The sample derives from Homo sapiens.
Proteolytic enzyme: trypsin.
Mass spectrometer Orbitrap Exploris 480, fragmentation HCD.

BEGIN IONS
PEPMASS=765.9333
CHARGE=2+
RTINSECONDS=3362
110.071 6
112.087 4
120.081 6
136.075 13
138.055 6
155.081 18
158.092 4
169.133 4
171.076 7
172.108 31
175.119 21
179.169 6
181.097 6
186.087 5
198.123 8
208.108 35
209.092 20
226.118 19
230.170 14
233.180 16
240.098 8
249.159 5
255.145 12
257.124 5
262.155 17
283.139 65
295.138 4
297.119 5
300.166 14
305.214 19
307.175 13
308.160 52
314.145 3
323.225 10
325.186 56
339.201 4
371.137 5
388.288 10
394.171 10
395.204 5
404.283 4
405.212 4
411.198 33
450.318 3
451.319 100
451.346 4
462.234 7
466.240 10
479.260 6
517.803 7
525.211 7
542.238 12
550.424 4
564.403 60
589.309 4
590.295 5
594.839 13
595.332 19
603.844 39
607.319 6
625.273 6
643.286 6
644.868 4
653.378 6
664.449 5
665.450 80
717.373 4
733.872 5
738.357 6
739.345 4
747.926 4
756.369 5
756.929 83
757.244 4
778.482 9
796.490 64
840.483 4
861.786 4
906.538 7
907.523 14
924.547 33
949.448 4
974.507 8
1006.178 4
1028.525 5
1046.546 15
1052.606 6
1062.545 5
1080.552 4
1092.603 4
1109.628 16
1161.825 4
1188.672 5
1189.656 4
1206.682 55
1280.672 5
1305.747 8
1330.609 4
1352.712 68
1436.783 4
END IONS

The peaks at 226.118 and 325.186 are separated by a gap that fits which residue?
It works out to 99.068, which fits valine (V) (residue mass 99.068).

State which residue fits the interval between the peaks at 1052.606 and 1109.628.
The residue mass of glycine (G) is 57.021, which matches the gap of 57.022.

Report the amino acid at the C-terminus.
Lysine (K)

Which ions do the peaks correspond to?
mz,ion
155.08,int(PG)
158.09,int(GQ-CO)
186.09,int(GQ)
198.12,a2
208.11,b2-H2O
209.09,b2-NH3
226.12,b2
257.12,int(QQ)
283.14,int(PGQ)
305.21,cleaved tag
307.18,b3-H2O
308.16,b3-NH3
314.15,int(GQQ)
325.19,b3
405.21,b4-NH3
411.20,int(PGQQ)
451.32,y1
462.23,b5-NH3
479.26,b5
517.80,y6-H2O^2+
542.24,int(PGQQM)
564.40,y2
589.31,b6-H2O
590.30,b6-NH3
594.84,y8-H2O^2+
595.33,y8-NH3^2+
603.84,y8^2+
607.32,b6
643.29,int(PGQQMT)
644.87,y9-NH3^2+
653.38,y9^2+
665.45,y3
717.37,b7-H2O
756.93,precursor-H2O^2+
778.48,y4-H2O
796.49,y4
906.54,y5-H2O
907.52,y5-NH3
924.55,y5
949.45,b9-H2O
1052.61,y6
1062.55,b10-H2O
1080.55,b10
1092.60,y7-NH3
1109.63,y7
1188.67,y8-H2O
1189.66,y8-NH3
1206.68,y8
1305.75,y9

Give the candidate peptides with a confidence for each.
QPVPGQQMTLK[+304.2071] [firm, 99%]

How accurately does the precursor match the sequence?
Compared with the calculated m/z (765.9353), the error amounts to -2.6 ppm.